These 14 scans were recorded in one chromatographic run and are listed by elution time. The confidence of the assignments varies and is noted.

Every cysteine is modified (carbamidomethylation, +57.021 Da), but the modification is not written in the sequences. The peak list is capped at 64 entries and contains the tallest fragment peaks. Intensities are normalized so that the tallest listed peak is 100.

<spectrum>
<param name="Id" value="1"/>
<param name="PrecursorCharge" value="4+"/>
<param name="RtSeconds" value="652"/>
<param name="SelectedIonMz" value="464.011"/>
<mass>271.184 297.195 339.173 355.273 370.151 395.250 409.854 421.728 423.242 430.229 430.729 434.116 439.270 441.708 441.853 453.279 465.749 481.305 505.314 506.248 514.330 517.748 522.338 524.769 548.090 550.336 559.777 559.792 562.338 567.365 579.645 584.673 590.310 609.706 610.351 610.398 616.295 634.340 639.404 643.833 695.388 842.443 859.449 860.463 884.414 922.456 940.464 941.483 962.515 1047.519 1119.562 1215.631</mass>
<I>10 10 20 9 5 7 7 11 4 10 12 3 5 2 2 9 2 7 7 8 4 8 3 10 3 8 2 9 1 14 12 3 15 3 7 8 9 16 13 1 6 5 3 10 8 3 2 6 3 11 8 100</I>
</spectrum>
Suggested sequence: KAKPAAAPASTPQKTEEK
Certainty: good, 90%
Next best: none close
Modified residues: none
Intensity explained: 42%
Explained peaks:
297.195,AKP internal
430.229,y7++
506.248,y4
550.336,b6-NH3
559.792,y10++
567.365,b6
610.351,b13++
634.340,y5
643.833,y12++
859.449,y7
1047.519,y9
1215.631,y11

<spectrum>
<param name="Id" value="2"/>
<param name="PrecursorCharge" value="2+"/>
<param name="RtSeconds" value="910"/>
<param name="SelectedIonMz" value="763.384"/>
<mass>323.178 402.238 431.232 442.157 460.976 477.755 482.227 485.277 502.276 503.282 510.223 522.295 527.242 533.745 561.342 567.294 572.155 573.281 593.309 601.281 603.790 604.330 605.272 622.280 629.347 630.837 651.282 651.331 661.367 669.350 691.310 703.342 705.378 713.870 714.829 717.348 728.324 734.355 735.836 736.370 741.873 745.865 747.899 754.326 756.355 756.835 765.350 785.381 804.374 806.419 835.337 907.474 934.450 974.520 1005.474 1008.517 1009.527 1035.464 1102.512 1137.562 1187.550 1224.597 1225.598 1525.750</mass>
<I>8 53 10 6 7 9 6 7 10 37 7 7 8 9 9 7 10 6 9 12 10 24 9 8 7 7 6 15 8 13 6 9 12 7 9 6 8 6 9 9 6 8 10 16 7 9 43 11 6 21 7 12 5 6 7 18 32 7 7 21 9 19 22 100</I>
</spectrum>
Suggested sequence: TSLSETTTTTTPTGK
Certainty: firm, 99%
Next best: none close
Modified residues: none
Intensity explained: 46%
Explained peaks:
402.238,y4
485.277,y5-H2O
503.282,y5
601.281,b6-H2O
603.790,y12-H2O++
604.330,y6
669.350,y13++
705.378,y7
806.419,y8
907.474,y9
1005.474,b10-H2O
1008.517,y10
1137.562,y11
1224.597,y12
1225.598,y12 13C
1525.750,parent

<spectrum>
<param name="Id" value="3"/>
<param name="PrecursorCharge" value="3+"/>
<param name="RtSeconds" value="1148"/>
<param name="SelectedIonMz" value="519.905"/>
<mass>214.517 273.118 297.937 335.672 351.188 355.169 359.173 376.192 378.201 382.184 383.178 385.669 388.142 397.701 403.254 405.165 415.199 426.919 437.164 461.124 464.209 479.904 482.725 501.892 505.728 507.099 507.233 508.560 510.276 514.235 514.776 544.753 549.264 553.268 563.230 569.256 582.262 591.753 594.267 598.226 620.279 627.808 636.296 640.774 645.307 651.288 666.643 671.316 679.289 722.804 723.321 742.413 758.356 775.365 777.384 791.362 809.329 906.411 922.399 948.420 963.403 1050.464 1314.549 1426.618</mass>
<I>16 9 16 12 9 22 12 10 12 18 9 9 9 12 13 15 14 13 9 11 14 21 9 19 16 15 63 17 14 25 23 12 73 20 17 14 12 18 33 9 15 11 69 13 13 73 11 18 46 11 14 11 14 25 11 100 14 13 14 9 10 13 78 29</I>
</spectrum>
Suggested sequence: ISDRGDFMSGTTDR
Certainty: good, 90%
Next best: none close
Modified residues: none
Intensity explained: 24%
Explained peaks:
273.118,y2-NH3
549.264,y5
636.296,y6
679.289,y12++
722.804,y13++
791.362,b7
922.399,b8
Probably mixed in: NKPGGFSSMGSMGSGR/3 at m/z 519.57, with y4 376.192, y5 507.233, b8 775.365, b9 906.411, b11 1050.464, y14 1314.549

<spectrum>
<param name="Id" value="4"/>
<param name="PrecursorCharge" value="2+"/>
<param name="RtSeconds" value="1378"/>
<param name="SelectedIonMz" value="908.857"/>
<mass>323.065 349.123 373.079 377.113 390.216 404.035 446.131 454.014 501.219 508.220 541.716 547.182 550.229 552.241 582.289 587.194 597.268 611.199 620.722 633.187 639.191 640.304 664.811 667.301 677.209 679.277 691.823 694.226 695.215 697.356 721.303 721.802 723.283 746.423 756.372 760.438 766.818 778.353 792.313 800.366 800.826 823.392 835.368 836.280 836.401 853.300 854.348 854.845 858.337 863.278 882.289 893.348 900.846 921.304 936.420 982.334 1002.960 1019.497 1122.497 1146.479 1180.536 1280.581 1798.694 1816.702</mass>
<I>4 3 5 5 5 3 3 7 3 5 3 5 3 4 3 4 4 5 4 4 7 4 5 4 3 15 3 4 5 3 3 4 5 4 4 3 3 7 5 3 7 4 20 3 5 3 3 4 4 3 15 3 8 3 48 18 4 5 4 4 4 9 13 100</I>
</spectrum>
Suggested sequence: TDCCTGWTGVECTNR
Certainty: firm, 99%
Next best: none close
Modified residues: only the fixed ones
Intensity explained: 55%
Explained peaks:
349.123,a3
377.113,b3
390.216,y3
677.209,b6-H2O
679.277,y5
695.215,b6
778.353,y6
792.313,y13-NH3++
800.826,y13++
835.368,y7
858.337,y14++
863.278,b7-H2O
936.420,y8
982.334,b8
1122.497,y9
1280.581,y11
1816.702,parent

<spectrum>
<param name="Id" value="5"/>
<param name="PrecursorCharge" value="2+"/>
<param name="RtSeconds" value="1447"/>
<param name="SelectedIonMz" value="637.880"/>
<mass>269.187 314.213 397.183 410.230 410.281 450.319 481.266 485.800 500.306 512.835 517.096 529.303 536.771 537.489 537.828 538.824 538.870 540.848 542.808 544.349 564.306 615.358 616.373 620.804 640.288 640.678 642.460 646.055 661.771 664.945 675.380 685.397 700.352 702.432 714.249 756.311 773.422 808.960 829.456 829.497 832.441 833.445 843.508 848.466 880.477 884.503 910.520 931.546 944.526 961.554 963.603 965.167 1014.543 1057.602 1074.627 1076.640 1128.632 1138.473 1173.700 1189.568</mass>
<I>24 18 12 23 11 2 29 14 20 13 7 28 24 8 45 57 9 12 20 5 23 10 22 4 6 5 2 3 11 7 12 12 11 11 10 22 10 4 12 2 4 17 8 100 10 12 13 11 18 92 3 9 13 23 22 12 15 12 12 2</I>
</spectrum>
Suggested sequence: TVILYRPSPTK
Certainty: firm, 99%
Next best: none close
Modified residues: none
Intensity explained: 40%
Explained peaks:
314.213,b3
529.303,y5
537.828,y9++
685.397,y6
843.508,b7
848.466,y7
944.526,y8-NH3
961.554,y8
1057.602,y9-NH3
1074.627,y9
1128.632,b10
1173.700,y10

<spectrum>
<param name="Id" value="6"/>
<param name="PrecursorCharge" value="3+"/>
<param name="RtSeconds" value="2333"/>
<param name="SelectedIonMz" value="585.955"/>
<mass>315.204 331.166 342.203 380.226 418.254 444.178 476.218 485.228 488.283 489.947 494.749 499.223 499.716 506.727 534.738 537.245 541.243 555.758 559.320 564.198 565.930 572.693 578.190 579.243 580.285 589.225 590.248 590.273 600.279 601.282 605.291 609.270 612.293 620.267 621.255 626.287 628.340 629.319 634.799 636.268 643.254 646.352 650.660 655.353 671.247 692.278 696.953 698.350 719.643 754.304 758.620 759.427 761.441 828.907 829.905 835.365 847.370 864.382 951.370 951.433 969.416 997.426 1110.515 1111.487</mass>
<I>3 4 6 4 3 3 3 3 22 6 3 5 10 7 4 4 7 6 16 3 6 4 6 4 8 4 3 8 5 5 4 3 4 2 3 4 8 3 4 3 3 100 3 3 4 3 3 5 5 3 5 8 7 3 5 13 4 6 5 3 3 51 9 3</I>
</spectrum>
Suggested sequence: EFGM(+15.99)SVTTQLASIEAR
Certainty: tentative, 55%
Next best: none close
Explained peaks:
380.226,y7++
488.283,y4
580.285,parent-NH3+++
628.340,y6-H2O
629.319,y6-NH3
646.352,y6
759.427,y7
997.426,b9
1110.515,b10

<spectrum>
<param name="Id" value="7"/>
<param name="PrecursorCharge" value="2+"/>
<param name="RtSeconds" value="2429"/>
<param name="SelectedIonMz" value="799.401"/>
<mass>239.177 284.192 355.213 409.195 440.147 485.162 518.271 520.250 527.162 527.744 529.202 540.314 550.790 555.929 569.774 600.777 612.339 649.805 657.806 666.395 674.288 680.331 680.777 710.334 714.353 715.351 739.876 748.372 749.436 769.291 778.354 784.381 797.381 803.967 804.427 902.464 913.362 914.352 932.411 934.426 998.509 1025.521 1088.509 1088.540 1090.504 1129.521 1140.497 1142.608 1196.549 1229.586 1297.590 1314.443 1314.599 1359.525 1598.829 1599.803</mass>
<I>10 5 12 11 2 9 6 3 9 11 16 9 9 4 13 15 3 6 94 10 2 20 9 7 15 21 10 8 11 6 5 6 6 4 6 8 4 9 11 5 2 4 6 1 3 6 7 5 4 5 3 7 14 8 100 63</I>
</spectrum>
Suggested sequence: GILPEGVHDYDLNR
Certainty: good, 90%
Next best: none close
Modified residues: none
Intensity explained: 30%
Explained peaks:
284.192,b3
520.250,PEGVH internal
600.777,y10-NH3++
657.806,y11++
666.395,b7
680.331,y5
714.353,y12++
932.411,y7
1088.509,y9
1196.549,b11
1297.590,y11-NH3
1314.599,y11

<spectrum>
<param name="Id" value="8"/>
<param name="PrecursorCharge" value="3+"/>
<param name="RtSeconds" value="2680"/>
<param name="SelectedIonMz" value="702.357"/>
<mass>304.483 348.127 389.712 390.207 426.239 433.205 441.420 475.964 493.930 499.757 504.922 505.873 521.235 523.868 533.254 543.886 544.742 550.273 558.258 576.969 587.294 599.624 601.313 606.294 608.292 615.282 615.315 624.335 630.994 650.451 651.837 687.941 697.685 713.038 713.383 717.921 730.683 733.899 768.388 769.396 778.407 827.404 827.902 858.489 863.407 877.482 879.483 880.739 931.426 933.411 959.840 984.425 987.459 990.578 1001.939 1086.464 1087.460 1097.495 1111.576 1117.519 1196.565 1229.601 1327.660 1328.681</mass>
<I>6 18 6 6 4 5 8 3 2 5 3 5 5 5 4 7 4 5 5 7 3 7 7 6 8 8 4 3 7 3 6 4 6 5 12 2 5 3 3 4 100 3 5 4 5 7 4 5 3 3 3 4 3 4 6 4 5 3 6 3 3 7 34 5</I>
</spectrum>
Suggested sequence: SEMPAVKNEELVPGATFTGK
Certainty: good, 90%
Next best: none close
Modified residues: none
Intensity explained: 46%
Explained peaks:
348.127,b3
389.712,y8++
558.258,b10++
606.294,b11-NH3++
615.282,b6
624.335,y6
768.388,b15-NH3++
778.407,y8
827.404,b16++
827.902,b16++ 13C
877.482,y9
879.483,y17++
990.578,y10
1097.495,b10-H2O
1327.660,b12

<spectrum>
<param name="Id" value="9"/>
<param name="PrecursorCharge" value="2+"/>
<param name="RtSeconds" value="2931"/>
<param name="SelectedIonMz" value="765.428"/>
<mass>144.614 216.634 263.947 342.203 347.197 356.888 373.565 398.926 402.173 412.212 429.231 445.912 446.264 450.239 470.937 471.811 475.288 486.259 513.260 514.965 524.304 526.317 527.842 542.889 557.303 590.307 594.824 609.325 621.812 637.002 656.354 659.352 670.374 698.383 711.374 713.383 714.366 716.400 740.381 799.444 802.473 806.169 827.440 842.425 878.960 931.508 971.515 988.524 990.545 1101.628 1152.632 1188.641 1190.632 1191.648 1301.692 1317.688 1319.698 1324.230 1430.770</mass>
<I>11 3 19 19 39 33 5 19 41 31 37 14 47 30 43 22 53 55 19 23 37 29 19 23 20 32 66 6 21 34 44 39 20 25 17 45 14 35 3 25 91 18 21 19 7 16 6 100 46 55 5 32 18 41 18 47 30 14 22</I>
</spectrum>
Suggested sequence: VIESLGEVLDKAEK
Certainty: firm, 99%
Next best: none close
Modified residues: none
Intensity explained: 44%
Explained peaks:
342.203,b3
347.197,y3
429.231,b4
475.288,y4
486.259,y9-NH3++
524.304,b5-H2O
590.307,y5
594.824,y11++
659.352,y12++
802.473,y7
827.440,b8
931.508,y8
971.515,y9-NH3
988.524,y9
1101.628,y10
1188.641,y11
1317.688,y12
1430.770,y13

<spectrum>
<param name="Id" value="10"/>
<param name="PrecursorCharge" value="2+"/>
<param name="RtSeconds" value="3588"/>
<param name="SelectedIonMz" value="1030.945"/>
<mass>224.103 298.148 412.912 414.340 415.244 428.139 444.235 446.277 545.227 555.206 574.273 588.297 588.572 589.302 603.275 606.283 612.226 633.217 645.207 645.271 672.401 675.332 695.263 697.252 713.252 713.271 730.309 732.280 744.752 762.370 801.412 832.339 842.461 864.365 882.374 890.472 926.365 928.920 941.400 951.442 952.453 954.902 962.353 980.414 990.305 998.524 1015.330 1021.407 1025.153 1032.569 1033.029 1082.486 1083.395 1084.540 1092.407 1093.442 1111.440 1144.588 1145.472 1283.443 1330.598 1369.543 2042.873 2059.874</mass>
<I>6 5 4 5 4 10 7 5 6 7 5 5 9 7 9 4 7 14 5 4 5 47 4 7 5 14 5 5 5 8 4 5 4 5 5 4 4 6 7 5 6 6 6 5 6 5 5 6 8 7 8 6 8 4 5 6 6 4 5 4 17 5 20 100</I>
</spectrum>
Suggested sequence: ADDGGDTVTFMFESPTQDK
Certainty: good, 90%
Next best: none close
Modified residues: none
Intensity explained: 19%
Protein match: Proliferating cellular nuclear antigen 1 (PCNA, Q9M7Q7)
Protein's organism: Arabidopsis thaliana
Explained peaks:
588.297,y5
675.332,y6
713.271,b8-H2O
832.339,b9
951.442,y8
952.453,y8 13C
1082.486,y9
1330.598,y11

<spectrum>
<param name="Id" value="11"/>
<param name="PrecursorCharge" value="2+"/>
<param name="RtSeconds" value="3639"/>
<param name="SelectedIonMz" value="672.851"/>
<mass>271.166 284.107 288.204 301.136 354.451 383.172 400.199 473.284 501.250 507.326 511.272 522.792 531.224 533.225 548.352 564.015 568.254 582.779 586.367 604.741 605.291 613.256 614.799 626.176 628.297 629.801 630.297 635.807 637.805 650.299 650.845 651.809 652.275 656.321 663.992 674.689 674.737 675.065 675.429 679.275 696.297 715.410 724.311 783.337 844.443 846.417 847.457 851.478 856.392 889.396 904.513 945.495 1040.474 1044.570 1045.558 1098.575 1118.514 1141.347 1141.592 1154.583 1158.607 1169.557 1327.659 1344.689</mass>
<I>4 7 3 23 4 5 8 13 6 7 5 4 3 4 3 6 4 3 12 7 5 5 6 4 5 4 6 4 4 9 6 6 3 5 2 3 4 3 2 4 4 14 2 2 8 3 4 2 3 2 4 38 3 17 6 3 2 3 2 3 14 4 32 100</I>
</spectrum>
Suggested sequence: WNVTEEINALR
Certainty: firm, 99%
Next best: none close
Modified residues: none
Intensity explained: 53%
Explained peaks:
284.107,b2-NH3
288.204,y2
383.172,b3-NH3
400.199,b3
473.284,y4
501.250,b4
522.792,y9++
586.367,y5
613.256,b5-NH3
630.297,b5
715.410,y6
844.443,y7
945.495,y8
1040.474,b9-NH3
1044.570,y9
1141.592,y10-NH3
1158.607,y10
1344.689,parent

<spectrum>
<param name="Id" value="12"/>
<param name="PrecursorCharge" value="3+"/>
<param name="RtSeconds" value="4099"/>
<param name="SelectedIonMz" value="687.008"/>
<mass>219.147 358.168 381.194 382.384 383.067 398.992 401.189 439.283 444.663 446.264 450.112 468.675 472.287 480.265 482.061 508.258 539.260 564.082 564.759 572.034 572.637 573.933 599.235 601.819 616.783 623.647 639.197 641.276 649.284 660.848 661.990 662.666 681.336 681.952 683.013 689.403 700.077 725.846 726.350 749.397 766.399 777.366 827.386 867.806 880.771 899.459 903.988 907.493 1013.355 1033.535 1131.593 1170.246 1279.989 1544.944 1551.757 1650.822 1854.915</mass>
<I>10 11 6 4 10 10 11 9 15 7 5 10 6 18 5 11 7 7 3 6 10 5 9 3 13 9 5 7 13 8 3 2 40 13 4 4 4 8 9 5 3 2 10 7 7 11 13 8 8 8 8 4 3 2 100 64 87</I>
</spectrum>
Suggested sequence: GFGFVTMSTVEEAEKAVEK
Certainty: good, 90%
Next best: none close
Modified residues: none
Intensity explained: 54%
Explained peaks:
446.264,y4
480.265,a5
508.258,b5
681.336,parent-NH3+++
725.846,y13++
726.350,y13++ 13C
827.386,b8
899.459,y16++
1131.593,y10
1551.757,y14
1650.822,y15
1854.915,y17

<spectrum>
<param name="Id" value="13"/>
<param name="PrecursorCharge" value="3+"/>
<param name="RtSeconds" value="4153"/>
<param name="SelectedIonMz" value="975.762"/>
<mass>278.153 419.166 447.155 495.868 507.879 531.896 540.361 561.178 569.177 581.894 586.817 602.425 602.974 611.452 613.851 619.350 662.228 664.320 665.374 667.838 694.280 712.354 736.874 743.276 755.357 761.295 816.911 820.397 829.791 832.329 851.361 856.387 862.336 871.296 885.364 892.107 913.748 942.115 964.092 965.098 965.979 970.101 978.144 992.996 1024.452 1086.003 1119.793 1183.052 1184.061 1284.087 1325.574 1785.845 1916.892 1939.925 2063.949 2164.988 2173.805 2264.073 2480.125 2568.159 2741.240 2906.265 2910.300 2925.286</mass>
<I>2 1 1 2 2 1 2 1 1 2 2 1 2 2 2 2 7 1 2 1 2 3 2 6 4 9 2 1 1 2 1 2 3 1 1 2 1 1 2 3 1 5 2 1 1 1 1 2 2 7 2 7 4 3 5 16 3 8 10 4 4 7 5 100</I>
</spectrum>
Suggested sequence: ADDGSDTVTFMFESPTQDKIADFEMK
Certainty: good, 90%
Next best: none close
Modified residues: none
Intensity explained: 68%
Protein match: Proliferating cell nuclear antigen 2 (PCNA2, Q9ZW35)
Protein's organism: Arabidopsis thaliana
Explained peaks:
278.153,y2
561.178,b6
662.228,b7
743.276,b8-H2O
755.357,y13++
761.295,b8
862.336,b9
913.748,y24+++
970.101,parent-NH3+++
1183.052,y20++
1284.087,y22++
1785.845,y15
1916.892,y16
2063.949,y17
2164.988,y18
2264.073,y19
2480.125,y21
2925.286,parent

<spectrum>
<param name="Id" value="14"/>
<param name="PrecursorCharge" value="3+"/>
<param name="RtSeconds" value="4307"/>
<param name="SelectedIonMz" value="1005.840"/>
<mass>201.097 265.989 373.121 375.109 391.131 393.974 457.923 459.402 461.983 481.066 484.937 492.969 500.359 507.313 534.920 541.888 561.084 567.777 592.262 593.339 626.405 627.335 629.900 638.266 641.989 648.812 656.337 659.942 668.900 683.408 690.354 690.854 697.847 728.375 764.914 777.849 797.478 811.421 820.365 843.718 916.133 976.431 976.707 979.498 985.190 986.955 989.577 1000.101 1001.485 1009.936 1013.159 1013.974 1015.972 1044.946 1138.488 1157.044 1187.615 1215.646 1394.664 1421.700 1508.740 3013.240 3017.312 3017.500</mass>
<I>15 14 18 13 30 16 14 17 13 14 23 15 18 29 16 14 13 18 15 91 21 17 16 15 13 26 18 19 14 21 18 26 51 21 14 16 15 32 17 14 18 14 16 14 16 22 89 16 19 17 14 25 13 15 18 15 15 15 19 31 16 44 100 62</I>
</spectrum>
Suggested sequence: (-17.03)-QNTTVDKPEDAIVIEM(+15.99)NEPVSLSFALR
Certainty: tentative, 60%
Next best: none close
Explained peaks:
391.131,EM(+15.99)N internal
593.339,y5
690.354,y12++
690.854,y12++ 13C
697.847,b13++
811.421,y14++
989.577,y9
1013.974,b18++
1187.615,y21++
1215.646,y11-NH3
1394.664,b13
1508.740,y13

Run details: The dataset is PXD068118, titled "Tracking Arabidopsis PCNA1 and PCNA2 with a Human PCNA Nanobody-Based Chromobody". The sample comes from Arabidopsis thaliana. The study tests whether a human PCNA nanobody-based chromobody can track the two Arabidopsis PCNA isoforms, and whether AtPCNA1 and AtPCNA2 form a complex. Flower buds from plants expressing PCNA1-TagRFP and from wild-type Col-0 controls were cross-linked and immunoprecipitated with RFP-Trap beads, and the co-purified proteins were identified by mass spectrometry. Sample details: material: flower buds; genotype: pPCNA1-PCNA1-TagRFP expressing; treatment: pull-down with RFP-Trap; extract: formaldehyde cross-linked RFP-Trap immunoprecipitate. Peptides were generated by digestion with trypsin. Analysis was carried out on timsTOF Pro 2.